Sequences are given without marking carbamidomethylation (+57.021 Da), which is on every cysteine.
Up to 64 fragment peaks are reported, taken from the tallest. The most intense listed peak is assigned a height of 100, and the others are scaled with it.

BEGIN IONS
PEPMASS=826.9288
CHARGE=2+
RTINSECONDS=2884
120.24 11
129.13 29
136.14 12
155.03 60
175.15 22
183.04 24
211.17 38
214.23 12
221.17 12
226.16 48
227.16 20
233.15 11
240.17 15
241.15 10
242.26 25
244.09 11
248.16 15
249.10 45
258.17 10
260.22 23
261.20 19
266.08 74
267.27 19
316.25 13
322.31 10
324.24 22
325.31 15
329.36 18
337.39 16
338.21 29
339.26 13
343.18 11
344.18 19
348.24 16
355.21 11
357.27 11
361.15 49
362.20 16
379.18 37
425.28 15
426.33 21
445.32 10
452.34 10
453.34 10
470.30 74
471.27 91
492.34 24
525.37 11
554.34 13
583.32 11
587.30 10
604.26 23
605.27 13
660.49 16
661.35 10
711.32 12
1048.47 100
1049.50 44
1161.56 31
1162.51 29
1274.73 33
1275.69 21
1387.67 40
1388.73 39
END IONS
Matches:
  HQLILPAFEHEYR, probability 99%
Modifications: none
Calculated mass: 1651.8471 Da
Precursor mass error: -2.4 ppm
Bonds covered: 7 of 12
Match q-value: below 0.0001
Protein's organism: Homo sapiens
Precursor neutral mass: 1651.843 Da
Residues whose order the peaks leave open: H1-Q2, P6-E9, H10-E11
Matched peaks: 136.14 immonium Y | 175.15 y1 | 248.16 b2-H2O | 249.10 b2-NH3 | 266.08 b2 | 338.21 y2 | 361.15 b3-H2O | 379.18 b3 | 492.34 b4 | 587.30 b5-H2O or y4-NH3 | 604.26 y4 | 1048.47 y8 | 1161.56 y9 | 1274.73 y10 | 1275.69 y10 M+1 | 1387.67 y11 | 1388.73 y11 M+1

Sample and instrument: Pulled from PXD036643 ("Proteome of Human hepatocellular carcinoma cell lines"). organism=Homo sapiens. Enzyme used for proteolysis: trypsin. The measurements used Q Exactive HF as the mass spectrometer and HCD for fragmentation. Fragment tolerance: 0.5 m/z.